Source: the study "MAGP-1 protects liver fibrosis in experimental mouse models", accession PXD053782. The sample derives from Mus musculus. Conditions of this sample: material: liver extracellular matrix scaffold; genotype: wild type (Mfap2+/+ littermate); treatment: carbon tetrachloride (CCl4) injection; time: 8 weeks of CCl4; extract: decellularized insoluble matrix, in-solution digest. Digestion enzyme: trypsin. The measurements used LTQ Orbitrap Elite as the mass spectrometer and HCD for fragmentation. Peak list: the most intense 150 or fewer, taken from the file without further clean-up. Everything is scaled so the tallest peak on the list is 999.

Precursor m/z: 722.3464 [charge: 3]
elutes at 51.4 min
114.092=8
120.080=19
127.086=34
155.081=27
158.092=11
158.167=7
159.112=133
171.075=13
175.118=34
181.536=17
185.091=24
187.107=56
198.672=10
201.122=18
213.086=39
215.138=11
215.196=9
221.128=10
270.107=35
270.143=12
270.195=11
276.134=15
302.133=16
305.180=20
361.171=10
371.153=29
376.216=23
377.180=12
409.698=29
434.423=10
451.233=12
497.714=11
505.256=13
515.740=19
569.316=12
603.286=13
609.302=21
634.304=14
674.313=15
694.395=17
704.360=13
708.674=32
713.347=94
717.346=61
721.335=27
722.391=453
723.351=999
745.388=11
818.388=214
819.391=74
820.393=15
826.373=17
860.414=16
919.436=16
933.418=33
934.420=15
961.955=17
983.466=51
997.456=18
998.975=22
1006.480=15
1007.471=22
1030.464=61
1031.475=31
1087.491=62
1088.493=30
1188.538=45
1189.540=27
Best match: SVDSLTFGAVTGPDPSEEAGTK (prob. 99%)
Modified residues: none; Chemical formula: C92H145N23O37; Calculated monoisotopic mass: 2164.0172 Da; Precursor mass error: +0.1 ppm; Intensity explained: 37%; Backbone bonds with an ion: 13 of 21; Organism: Mus musculus; Measured neutral mass: 2164.017 Da; Order taken from the database: S1-V2, S4-T6, F7-V10, G20-K22
Fragment matches: 120.080 -> Imm-F | 127.086 -> GP-CO internal | 155.081 -> GP internal | 159.112 -> a2 | 185.091 -> PS internal | 187.107 -> b2 | 201.122 -> SL internal | 213.086 -> PD internal | 215.138 -> LT internal | 270.107 -> GPD internal | 276.134 -> FGA internal | 302.133 -> b3 | 305.180 -> y3 | 361.171 -> y7^2+ | 371.153 -> b4-H2O | 376.216 -> y4 | 377.180 -> TFGA internal | 409.698 -> y8^2+ | 505.256 -> y5 | 515.740 -> y10^2+ | 603.286 -> b6 | 634.304 -> y6 | 818.388 -> y8 | 819.391 -> y8 iso1 | 820.393 -> y8 iso2 | 860.414 -> b9-H2O | 933.418 -> y9 | 934.420 -> y9 iso1 | 1030.464 -> y10 | 1031.475 -> y10 iso1 | 1087.491 -> y11 | 1088.493 -> y11 iso1 | 1188.538 -> y12 | 1189.540 -> y12 iso1